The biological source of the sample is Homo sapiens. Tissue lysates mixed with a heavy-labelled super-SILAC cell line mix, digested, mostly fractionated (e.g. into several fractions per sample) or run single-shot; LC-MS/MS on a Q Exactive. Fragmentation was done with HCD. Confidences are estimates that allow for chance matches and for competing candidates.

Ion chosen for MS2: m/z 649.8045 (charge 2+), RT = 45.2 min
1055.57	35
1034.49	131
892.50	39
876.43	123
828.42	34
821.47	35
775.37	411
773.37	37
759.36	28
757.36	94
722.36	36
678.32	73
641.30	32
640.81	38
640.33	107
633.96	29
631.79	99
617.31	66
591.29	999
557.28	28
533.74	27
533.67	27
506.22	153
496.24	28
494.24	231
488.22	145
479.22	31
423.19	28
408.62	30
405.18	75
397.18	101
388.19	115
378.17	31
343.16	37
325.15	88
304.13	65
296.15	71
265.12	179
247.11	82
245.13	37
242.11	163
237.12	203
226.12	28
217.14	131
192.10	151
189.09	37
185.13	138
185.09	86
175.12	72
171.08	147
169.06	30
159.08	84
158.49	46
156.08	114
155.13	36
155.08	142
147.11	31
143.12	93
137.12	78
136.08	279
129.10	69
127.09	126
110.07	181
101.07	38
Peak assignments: y6+ (591.29), y8+ (775.37), immonium Y (136.08), y5+ (494.24), a2+ (237.12), immonium H (110.07), b2+ (265.12), int PGS (242.11), b5-H2O+ (506.22), int PG (155.08), y11+ (1034.49), int PG-CO (127.09), y9+ (876.43), y8++ (388.19), y1+ (156.08), y4+ (397.18), y8-H2O+ (757.36), int PS (185.09), int TG (159.08), b2-H2O+ (247.11), b4-H2O+ (405.18), y7+ (678.32), y6++ (296.15), b3-H2O+ (304.13), b4+ (423.19)
Match: YTGTTPSPPPGSH (secure, 99%)
Elemental formula: C57H83N15O20 | Calculated monoisotopic mass: 1297.5939 Da | Intensity explained: 66% | Cleavages seen: 8 of 12 | Taxon: Homo sapiens | Residues whose order the peaks leave open: Y1-T2, G3-T4, P10-S12